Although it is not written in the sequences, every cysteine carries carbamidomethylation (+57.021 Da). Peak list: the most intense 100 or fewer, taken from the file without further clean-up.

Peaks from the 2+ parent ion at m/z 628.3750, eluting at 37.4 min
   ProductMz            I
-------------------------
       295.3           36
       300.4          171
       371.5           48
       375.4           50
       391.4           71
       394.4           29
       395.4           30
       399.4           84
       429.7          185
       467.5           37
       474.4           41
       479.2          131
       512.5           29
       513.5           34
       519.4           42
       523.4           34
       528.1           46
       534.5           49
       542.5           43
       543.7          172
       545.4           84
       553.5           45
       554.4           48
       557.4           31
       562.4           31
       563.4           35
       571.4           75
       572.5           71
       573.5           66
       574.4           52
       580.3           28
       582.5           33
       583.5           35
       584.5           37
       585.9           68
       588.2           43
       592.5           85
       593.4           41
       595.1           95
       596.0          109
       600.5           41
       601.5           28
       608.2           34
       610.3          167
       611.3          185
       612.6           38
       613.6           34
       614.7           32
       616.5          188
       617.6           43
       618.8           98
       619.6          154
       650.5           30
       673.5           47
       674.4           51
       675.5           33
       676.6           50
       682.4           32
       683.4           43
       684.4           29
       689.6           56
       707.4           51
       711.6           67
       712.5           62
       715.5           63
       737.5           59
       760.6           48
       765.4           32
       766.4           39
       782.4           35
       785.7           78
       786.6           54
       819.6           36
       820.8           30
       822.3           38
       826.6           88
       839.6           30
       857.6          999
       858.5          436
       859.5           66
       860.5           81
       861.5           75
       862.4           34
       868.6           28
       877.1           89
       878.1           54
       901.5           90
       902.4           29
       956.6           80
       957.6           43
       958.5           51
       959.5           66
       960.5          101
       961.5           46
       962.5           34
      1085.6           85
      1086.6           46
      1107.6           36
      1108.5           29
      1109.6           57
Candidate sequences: {"AVEVPAGLKPFK": "near certain"}
PTMs: none
Molecular formula: C60H98N14O15
Calculated monoisotopic mass: 1254.7336 Da
Explained intensity: 39%
Cleavages seen: 7 of 11
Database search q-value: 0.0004
Protein: Uncharacterized protein (CHLRE_11g478800v5, A0A2K3D8I4)
Position in protein: 360-371
Protein's organism: Chlamydomonas reinhardtii
Measured neutral mass: 1254.735 Da
Peaks accounted for:
300.4 b3
391.4 y3
399.4 b4
429.7 y8^2+
479.2 y9^2+
519.4 y4
543.7 y10^2+
619.6 precursor-18^2+
689.6 y6
737.5 b8
760.6 y7
857.6 y8
858.5 y8 M+1
956.6 y9
957.6 y9 M+1
1085.6 y10
1086.6 y10 M+1

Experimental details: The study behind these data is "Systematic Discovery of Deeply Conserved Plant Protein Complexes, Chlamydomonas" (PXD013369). This one is from Chlamydomonas reinhardtii. Proteolytic enzyme: trypsin. Fragmentation | CID. Fragment m/z values are accurate only to about 0.5.